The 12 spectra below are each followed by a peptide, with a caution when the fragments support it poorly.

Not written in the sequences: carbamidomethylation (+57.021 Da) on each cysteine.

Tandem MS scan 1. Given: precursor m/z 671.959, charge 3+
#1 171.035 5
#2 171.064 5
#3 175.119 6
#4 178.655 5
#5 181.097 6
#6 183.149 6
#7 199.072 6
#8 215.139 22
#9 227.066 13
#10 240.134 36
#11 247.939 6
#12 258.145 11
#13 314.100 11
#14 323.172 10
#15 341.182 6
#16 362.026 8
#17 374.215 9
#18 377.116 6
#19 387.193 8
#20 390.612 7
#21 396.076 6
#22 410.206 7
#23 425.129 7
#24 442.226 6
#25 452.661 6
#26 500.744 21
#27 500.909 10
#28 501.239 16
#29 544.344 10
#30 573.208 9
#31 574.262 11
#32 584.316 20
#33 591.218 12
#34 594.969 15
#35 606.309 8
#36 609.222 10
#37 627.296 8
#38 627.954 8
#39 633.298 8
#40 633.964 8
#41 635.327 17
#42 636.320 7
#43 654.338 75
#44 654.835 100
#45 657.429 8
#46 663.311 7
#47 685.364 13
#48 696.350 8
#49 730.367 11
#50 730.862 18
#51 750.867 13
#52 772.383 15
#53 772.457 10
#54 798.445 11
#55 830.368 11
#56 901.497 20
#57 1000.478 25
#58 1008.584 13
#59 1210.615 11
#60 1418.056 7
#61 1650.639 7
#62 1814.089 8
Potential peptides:
1) EKT(ph)ST(ph)PPLPMHFNAQR (prob. 40%)
2) EKTS(ph)T(ph)PPLPMHFNAQR (prob. 30%)
3) EKT(ph)S(ph)TPPLPMHFNAQR (prob. 25%)
Identified fragments for the first candidate: {"175.119": "y1", "240.134": "b2-H2O", "258.145": "b2", "341.182": "b3-H3PO4", "374.215": "y3", "500.744": "y8^2+", "501.239": "y8^2+ isotope", "635.327": "y5", "636.320": "y5 isotope", "654.338": "y11^2+", "654.835": "y11^2+ isotope", "772.383": "y6", "1000.478": "y8", "1210.615": "y10"}

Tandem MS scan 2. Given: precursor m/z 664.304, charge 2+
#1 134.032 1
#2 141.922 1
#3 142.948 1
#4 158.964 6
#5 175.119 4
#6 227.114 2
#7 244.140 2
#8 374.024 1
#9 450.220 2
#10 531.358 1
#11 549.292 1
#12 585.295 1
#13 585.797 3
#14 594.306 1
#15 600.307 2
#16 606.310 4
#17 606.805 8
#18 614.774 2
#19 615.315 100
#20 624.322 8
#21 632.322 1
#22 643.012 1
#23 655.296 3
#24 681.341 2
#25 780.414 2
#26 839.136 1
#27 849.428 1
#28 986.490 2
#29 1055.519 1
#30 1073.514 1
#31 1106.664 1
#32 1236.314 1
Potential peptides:
1) SRHS(ph)VGSGAPHR (prob. 98%)
Elemental formula: C50H83N22O19P
Identified fragments: {"175.119": "y1", "227.114": "b2-NH3", "244.140": "b2", "450.220": "b4-H3PO4", "549.292": "b5-H3PO4", "606.310": "b6-H3PO4", "615.315": "prec-H3PO4^2+", "624.322": "y6", "655.296": "prec-H2O^2+", "681.341": "y7", "780.414": "y8", "849.428": "y9-H3PO4", "986.490": "y10-H3PO4", "1055.519": "b11-H3PO4"}

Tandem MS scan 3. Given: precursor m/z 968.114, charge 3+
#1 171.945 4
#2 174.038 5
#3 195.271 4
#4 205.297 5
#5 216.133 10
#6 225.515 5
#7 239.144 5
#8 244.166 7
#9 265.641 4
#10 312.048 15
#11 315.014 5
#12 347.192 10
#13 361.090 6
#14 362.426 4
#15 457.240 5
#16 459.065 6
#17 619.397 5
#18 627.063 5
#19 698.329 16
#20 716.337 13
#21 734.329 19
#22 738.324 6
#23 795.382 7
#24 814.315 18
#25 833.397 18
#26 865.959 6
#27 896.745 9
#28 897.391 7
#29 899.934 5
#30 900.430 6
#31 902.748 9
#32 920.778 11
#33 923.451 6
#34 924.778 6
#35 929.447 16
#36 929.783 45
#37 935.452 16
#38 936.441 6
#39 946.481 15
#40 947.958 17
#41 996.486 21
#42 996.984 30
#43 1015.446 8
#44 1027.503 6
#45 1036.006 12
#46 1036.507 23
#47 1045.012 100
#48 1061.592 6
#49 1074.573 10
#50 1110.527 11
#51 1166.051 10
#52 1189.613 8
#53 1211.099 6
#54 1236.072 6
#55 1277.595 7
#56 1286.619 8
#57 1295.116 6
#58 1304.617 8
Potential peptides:
1) SKTS(ph)AQMPPPHENIDDKIVGNTDAEK (prob. 60%)
2) SKT(ph)SAQMPPPHENIDDKIVGNTDAEK (prob. 35%)
Identified fragments for the first candidate: {"216.133": "b2", "347.192": "y3", "457.240": "b5-H3PO4", "716.337": "b7-H3PO4", "734.329": "y7", "814.315": "b7", "833.397": "y8", "929.447": "y9-NH3", "935.452": "prec-H3PO4^3+", "946.481": "y9", "947.958": "y17^2+", "996.486": "y18^2+", "996.984": "y18^2+ isotope", "1036.006": "b19-H3PO4^2+", "1036.507": "y19-NH3^2+", "1045.012": "y19^2+", "1074.573": "y10", "1110.527": "y20^2+", "1166.051": "y21-NH3^2+", "1189.613": "y11", "1286.619": "y12-H2O", "1295.116": "y24-H3PO4^2+", "1304.617": "y12"}

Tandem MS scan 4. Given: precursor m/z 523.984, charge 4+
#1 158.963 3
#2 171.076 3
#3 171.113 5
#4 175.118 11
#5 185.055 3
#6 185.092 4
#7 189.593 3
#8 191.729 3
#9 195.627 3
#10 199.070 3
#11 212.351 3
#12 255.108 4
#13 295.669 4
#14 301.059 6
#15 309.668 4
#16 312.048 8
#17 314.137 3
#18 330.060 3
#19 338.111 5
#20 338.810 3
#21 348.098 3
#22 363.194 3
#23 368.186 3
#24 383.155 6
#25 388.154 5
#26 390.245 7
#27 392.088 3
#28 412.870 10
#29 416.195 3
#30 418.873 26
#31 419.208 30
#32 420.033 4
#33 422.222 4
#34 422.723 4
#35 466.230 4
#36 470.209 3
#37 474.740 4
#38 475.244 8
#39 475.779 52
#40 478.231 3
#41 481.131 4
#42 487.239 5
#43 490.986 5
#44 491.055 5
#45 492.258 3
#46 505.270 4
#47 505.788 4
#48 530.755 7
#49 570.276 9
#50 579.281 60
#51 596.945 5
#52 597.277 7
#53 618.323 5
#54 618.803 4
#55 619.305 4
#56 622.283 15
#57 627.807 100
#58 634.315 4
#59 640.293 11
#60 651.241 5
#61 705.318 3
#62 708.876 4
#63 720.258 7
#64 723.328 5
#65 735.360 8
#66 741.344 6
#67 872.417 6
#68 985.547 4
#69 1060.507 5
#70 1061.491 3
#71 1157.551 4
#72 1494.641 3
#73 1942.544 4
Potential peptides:
1) AVS(ph)PTDSTPPSTHTEDSKR (prob. 95%)
Elemental formula: C82H134N25O37P
Identified fragments: {"171.113": "b2", "175.118": "y1", "185.092": "internal PS", "195.627": "y3^2+", "314.137": "internal PTD", "338.111": "b3", "368.186": "y6^2+", "390.245": "y3", "418.873": "y11^3+", "419.208": "y11^3+ isotope", "478.231": "y8-H2O^2+", "481.131": "internal S(ph)PTD", "487.239": "y8^2+", "505.270": "y4", "530.755": "y9^2+", "570.276": "y10-H2O^2+", "579.281": "y10^2+", "618.803": "y11-H2O^2+", "619.305": "y11-H2O^2+ isotope", "627.807": "y11^2+", "634.315": "y5", "651.241": "b6", "720.258": "b7-H2O", "735.360": "y6", "741.344": "b8-H3PO4", "872.417": "y7", "1060.507": "y9", "1157.551": "y10"}

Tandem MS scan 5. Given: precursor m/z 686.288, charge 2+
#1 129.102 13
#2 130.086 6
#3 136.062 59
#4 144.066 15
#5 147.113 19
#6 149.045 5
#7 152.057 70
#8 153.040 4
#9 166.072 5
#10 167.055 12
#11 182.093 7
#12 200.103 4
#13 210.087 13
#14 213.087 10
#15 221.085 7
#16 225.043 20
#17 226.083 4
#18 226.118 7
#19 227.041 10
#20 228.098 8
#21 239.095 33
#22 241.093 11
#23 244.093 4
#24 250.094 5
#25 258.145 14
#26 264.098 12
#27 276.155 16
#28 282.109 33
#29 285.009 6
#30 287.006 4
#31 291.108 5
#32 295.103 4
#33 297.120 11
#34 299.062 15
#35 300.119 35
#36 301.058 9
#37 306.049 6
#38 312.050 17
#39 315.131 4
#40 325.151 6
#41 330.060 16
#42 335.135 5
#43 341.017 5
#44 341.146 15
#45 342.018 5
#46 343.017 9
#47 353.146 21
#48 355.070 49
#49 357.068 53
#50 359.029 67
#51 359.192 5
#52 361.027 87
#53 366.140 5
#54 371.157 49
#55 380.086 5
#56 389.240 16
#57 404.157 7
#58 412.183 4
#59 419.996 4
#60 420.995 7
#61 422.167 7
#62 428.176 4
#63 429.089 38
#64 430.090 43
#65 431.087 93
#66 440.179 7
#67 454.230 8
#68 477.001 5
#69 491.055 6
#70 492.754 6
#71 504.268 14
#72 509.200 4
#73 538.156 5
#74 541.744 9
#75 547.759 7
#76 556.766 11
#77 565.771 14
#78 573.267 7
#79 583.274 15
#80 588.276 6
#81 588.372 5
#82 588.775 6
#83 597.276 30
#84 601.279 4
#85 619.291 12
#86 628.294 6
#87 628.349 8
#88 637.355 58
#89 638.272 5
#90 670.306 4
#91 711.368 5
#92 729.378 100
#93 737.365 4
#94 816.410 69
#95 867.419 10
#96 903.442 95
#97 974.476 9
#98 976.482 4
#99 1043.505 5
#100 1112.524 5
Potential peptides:
1) (ac)-TSS(ph)ASSPQDLEK (prob. 85%)
2) (ac)-TS(ph)SASSPQDLEK (prob. 15%)
Elemental formula: C52H87N14O27P
Identified fragments for the first candidate: {"129.102": "y1-H2O", "130.086": "y1-NH3", "144.066": "b1", "147.113": "y1", "213.087": "b2-H2O", "258.145": "y2-H2O", "276.155": "y2", "300.119": "b3-H3PO4", "341.146": "internal PQD", "371.157": "b4-H3PO4", "380.086": "b3-H2O", "389.240": "y3", "428.176": "internal SPQD", "454.230": "internal PQDL", "504.268": "y4", "538.156": "b5-H2O", "565.771": "y11-H3PO4^2+", "583.274": "internal PQDLE", "711.368": "y6-H2O", "729.378": "y6", "816.410": "y7", "903.442": "y8", "974.476": "y9", "1043.505": "y10-H3PO4"}

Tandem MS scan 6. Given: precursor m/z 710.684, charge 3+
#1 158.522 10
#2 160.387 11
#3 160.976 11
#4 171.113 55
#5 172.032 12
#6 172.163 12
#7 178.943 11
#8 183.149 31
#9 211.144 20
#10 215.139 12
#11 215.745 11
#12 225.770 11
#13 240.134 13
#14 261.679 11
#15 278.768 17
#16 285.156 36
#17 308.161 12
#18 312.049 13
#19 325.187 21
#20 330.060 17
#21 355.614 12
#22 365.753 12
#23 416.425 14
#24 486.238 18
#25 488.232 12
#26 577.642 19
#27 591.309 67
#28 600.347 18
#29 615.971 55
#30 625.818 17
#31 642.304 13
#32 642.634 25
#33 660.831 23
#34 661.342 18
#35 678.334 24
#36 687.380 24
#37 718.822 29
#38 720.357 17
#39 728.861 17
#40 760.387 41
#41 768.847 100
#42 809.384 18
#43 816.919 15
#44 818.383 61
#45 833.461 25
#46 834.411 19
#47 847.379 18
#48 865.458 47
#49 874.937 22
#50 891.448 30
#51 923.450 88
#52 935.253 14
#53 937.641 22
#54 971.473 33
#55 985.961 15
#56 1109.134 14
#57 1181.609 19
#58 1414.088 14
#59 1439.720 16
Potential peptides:
1) AVNPLVTSS(ph)PIHM(ox)SPLQSR (prob. 90%)
2) AVNPLVT(ph)SSPIHM(ox)SPLQSR (prob. 5%)
Elemental formula: C88H149N26O31PS
Identified fragments for the first candidate: {"171.113": "b2", "183.149": "internal PL-CO", "211.144": "internal PL", "285.156": "b3", "325.187": "internal NPL", "486.238": "y8^2+", "591.309": "y10^2+", "600.347": "y5", "615.971": "y16^3+", "625.818": "y11-H3PO4^2+", "687.380": "y6", "768.847": "y13^2+", "809.384": "y14-H2O^2+", "818.383": "y14^2+", "834.411": "y7", "891.448": "y16-CH4SO^2+", "923.450": "y16^2+", "971.473": "y8", "1181.609": "y10"}

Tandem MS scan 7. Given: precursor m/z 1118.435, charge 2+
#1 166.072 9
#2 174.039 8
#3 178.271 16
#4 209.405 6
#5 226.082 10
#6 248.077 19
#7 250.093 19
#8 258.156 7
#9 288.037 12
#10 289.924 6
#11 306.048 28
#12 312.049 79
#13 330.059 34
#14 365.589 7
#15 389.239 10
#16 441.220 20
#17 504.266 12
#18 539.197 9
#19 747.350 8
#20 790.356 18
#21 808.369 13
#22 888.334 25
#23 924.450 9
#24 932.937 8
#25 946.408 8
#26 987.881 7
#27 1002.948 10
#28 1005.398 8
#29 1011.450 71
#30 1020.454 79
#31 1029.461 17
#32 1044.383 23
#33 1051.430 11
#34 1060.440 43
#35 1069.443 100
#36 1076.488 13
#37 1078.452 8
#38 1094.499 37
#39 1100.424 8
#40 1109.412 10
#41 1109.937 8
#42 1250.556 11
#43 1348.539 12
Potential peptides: unidentified

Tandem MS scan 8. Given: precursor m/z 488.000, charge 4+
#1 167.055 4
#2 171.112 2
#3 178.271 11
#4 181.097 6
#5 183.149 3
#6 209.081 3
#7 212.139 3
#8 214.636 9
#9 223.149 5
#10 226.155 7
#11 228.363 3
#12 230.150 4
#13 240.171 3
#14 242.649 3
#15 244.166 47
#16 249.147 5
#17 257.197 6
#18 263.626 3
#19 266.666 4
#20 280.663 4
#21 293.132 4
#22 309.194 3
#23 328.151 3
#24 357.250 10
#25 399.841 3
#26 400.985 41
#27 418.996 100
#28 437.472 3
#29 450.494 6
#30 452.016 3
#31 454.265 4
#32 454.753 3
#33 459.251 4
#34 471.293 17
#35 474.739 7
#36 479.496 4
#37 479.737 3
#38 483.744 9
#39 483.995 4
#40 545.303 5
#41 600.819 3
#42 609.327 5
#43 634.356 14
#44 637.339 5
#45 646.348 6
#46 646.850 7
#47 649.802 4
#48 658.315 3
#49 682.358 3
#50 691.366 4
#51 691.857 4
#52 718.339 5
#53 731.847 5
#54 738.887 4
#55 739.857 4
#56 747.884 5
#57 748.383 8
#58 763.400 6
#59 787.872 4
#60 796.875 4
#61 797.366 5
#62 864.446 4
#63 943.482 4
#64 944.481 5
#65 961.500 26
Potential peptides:
1) KKS(ph)FSTTKPTEYNLPK (prob. 45%)
2) KKSFS(ph)TTKPTEYNLPK (prob. 40%)
3) KKSFST(ph)TKPTEYNLPK (prob. 5%)
4) KKSFSTT(ph)KPTEYNLPK (prob. 5%)
Identified fragments for the first candidate: {"226.155": "y2-H2O", "240.171": "b2-NH3", "244.166": "y2", "257.197": "b2", "280.663": "b5-H3PO4^2+", "328.151": "internal PTE", "357.250": "y3", "454.265": "y4-NH3", "471.293": "y4", "483.744": "prec-NH3^4+", "483.995": "prec-NH3^4+ isotope", "545.303": "y9^2+", "609.327": "b11-H3PO4^2+", "634.356": "y5", "637.339": "y11-H2O^2+", "646.348": "y11^2+", "646.850": "y11^2+ isotope", "649.802": "b11-NH3^2+", "718.339": "internal PTEYNL", "739.857": "b12^2+", "747.884": "b13-H3PO4^2+", "748.383": "b13-H3PO4^2+ isotope", "763.400": "y6", "787.872": "b13-H2O^2+", "796.875": "b13^2+", "797.366": "b13^2+ isotope", "864.446": "y7", "943.482": "y8-H2O", "944.481": "y8-NH3", "961.500": "y8"}

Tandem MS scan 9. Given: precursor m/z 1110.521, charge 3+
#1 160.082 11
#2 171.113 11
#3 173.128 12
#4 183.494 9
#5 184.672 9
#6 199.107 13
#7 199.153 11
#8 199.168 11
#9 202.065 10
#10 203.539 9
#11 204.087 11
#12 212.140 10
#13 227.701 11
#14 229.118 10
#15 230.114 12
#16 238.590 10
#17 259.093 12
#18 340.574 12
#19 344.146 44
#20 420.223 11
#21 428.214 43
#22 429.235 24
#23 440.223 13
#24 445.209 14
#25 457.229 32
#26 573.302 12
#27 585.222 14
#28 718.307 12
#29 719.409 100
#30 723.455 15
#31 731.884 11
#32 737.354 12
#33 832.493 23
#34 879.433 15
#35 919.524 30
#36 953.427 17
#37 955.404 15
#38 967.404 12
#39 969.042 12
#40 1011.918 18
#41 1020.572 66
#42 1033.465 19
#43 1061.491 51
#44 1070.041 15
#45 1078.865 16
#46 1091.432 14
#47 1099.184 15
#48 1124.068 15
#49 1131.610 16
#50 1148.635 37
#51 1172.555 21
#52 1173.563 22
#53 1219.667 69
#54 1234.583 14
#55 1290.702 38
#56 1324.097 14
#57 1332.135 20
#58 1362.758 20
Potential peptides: no reliable match

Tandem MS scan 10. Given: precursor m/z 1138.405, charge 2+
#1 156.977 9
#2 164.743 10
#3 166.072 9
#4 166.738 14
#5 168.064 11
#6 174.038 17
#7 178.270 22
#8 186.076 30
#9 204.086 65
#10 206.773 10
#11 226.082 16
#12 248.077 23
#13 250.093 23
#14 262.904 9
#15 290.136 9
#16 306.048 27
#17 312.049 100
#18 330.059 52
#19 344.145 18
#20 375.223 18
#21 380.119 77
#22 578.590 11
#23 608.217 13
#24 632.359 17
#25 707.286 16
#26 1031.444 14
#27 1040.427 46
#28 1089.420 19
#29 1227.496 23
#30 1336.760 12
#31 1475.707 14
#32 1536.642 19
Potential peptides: no confident match

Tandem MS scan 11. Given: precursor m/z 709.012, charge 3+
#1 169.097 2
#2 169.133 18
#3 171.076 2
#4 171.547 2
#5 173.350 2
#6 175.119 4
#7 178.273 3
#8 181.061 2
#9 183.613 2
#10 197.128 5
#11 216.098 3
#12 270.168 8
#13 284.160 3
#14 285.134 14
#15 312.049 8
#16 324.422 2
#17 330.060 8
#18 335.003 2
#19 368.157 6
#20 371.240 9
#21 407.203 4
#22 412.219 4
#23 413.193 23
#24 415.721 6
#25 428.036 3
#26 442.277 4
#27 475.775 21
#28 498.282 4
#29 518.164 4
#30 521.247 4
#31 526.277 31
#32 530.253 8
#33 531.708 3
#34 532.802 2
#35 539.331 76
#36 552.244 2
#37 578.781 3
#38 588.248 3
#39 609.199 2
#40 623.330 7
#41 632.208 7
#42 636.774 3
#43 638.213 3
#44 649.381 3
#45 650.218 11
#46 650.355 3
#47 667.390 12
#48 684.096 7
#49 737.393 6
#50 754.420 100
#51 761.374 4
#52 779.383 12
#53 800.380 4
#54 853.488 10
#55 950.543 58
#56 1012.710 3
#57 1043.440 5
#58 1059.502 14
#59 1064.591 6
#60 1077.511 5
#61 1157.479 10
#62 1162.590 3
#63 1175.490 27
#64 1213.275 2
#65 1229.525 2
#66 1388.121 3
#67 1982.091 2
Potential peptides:
1) FHQIPSS(ph)PSNPVSQPAPVR (prob. 75%)
2) FHQIPS(ph)SPSNPVSQPAPVR (prob. 20%)
Identified fragments for the first candidate: {"169.097": "internal PA", "169.133": "internal PV-CO", "175.119": "y1", "197.128": "internal PV", "216.098": "internal SQ", "270.168": "y5^2+", "284.160": "internal PVS", "285.134": "b2", "371.240": "y3", "412.219": "internal PVSQ", "413.193": "b3", "442.277": "y4", "475.775": "y9^2+", "498.282": "a4", "526.277": "b4", "539.331": "y5", "588.248": "b10^2+", "623.330": "b5", "636.774": "b11^2+", "650.218": "internal PSS(ph)PSN", "667.390": "y6", "737.393": "y7-NH3", "754.420": "y7", "779.383": "b7-H3PO4", "800.380": "y15^2+", "853.488": "y8", "950.543": "y9", "1043.440": "b9-H2O", "1064.591": "y10", "1077.511": "b10-H3PO4", "1157.479": "b10-H2O", "1175.490": "b10"}

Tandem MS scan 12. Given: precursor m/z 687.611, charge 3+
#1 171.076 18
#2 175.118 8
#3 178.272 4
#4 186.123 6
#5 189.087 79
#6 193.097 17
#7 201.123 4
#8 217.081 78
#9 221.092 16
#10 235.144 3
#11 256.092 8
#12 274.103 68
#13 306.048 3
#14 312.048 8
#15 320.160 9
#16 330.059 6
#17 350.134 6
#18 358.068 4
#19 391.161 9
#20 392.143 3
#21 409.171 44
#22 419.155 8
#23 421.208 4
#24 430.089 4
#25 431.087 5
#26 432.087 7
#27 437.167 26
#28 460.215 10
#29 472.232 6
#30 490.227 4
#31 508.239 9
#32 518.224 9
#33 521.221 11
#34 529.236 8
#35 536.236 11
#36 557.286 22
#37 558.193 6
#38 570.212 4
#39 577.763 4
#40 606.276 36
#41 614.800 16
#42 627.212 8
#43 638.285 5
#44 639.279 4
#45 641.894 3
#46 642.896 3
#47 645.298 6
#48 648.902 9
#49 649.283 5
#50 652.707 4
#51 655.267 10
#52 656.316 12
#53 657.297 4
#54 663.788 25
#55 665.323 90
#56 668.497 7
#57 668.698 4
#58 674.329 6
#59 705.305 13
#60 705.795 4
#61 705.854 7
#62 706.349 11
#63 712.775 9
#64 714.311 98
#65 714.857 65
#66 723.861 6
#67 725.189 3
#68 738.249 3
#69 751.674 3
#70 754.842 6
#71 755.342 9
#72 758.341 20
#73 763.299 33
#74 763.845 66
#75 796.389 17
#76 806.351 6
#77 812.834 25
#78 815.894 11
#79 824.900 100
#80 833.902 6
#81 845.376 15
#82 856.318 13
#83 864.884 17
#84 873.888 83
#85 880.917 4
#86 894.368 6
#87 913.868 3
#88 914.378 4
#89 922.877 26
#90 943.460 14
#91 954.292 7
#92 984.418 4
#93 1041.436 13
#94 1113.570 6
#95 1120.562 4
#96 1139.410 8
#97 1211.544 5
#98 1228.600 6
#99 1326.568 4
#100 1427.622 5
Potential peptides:
1) SEGYVTDGLGKTQS(ph)S(ph)ESR (prob. 55%)
2) SEGYVTDGLGKTQS(ph)SES(ph)R (prob. 40%)
Identified fragments for the first candidate: {"175.118": "y1", "186.123": "internal GK", "189.087": "a2", "193.097": "internal GY-CO", "201.123": "internal VT", "217.081": "b2", "221.092": "internal GY", "256.092": "b3-H2O", "274.103": "b3", "320.160": "internal GYV", "350.134": "internal EGY", "409.171": "a4", "419.155": "b4-H2O", "421.208": "internal GYVT", "437.167": "b4", "460.215": "y4-H3PO4", "508.239": "a5", "518.224": "b5-H2O", "521.221": "y9-H3PO4^2+", "536.236": "b5", "558.193": "y4", "570.212": "y9^2+", "577.763": "y10-H3PO4^2+", "606.276": "y11-H3PO4^2+", "627.212": "y5-H3PO4", "655.267": "y11^2+", "663.788": "y12-H3PO4^2+", "712.775": "y12^2+", "714.311": "y13-H3PO4^2+", "725.189": "y5", "763.299": "y13^2+", "763.845": "y14-H3PO4^2+", "812.834": "y14^2+", "845.376": "y15-H3PO4^2+", "856.318": "y7-H3PO4", "873.888": "y16-H3PO4^2+", "894.368": "y15^2+", "913.868": "y16-H2O^2+", "914.378": "y16-H2O^2+ isotope", "922.877": "y16^2+", "954.292": "y7", "984.418": "y8-H3PO4", "1041.436": "y9-H3PO4", "1139.410": "y9", "1211.544": "y11-H3PO4", "1326.568": "y12-H3PO4", "1427.622": "y13-H3PO4"}

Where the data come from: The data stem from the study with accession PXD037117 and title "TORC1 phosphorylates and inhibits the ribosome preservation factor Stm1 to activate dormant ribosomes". Species listed for the study: Saccharomyces cerevisiae and Homo sapiens. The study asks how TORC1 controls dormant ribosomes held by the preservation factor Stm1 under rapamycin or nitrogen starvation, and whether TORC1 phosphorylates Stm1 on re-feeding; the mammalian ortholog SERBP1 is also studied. Spectra were acquired on Orbitrap Fusion Lumos.